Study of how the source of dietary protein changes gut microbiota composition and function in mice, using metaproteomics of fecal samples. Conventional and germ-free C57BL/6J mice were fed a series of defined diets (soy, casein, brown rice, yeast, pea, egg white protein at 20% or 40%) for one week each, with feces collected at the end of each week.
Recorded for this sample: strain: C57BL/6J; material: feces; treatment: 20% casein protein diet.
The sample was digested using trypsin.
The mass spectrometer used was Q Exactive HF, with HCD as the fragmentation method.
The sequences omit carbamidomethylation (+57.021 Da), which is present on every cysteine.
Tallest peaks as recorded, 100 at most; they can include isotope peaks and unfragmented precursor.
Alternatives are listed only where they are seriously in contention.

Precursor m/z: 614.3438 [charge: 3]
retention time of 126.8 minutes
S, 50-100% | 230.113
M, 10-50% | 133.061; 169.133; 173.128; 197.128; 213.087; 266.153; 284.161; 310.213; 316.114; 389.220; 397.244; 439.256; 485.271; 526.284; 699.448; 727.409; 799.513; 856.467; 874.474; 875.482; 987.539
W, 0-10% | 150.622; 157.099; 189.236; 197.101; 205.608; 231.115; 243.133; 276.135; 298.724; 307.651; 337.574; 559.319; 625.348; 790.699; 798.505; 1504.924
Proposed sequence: QFLLGPAFLVSPVLEPN
Estimated confidence: probable
Formula: C89H137N19O23; Mass error: -2.1 ppm; Backbone bonds with an ion: 7 of 16; Precursor neutral mass: 1840.010 Da; Specificity: one end was not made by the enzyme
Ion assignments: 230.113 is y2, 874.474 is b8, 439.256 is int(PVLE), 727.409 is b7, 197.128 is int(PV), 284.161 is int(VSP), 389.220 is b3, 213.087 is y2-NH3, 133.061 is y1, 310.213 is int(PVL), 169.133 is int(PV-CO), 856.467 is b8-H2O, 397.244 is int(LVSP), 485.271 is b4-NH3, 875.482 is b8 isotope, 276.135 is b2, 231.115 is y2 isotope, 559.319 is b5, 243.133 is int(LE)